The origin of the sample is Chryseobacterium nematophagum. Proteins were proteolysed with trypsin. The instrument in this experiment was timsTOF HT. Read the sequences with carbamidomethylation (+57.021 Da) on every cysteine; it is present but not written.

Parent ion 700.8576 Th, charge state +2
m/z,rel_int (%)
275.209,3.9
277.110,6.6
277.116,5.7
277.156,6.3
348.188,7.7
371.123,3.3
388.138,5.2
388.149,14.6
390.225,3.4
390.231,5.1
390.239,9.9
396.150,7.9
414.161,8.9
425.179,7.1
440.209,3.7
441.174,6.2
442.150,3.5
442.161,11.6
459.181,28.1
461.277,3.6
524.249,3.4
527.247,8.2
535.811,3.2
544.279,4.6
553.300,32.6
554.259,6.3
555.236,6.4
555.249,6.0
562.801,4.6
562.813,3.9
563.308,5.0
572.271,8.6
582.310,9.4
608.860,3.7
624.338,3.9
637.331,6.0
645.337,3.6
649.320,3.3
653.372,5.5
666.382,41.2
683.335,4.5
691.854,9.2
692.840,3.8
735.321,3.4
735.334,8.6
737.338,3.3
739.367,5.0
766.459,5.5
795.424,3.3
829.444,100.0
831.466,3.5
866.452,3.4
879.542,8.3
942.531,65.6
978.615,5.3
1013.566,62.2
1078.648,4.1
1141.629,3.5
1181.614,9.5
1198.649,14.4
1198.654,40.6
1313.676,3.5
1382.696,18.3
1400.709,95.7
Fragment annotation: -
Best match: not identified
Precursor neutral mass: 1399.701 Da